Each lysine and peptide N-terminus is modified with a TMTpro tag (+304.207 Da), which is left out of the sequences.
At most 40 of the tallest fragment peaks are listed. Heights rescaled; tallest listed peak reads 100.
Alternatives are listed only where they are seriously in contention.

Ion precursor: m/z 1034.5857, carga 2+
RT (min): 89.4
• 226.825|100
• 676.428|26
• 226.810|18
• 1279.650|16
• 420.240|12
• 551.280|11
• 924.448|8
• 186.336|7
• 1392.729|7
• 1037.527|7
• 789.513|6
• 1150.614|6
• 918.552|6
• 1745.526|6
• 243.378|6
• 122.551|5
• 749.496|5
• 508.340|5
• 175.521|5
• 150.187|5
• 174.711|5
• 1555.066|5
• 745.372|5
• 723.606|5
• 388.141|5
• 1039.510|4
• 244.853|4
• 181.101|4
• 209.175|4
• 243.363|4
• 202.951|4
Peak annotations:
y2+ +GK	508.34
y4+ +PA	676.43
y5+ +I	789.51
y6+ +E	918.55
b1+ +D	420.24
b2+ +M	551.28
b5+ +PFE	924.45
b6+ +L	1037.53
b7+ +I	1150.61
b8+ +E	1279.65
b9+ +I	1392.73
ID: DMPFELIEIPAGK
Probability correct: 99%
Mods: only the fixed ones | Formula: C83[13C]14H156N16[15N]4O26S | Calculated monoisotopic mass: 2067.1571 Da | Observed mass: 2067.157 Da

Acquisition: Enzymatic digestion was performed using trypsin. The experiment used Orbitrap Fusion Lumos as its mass spectrometer.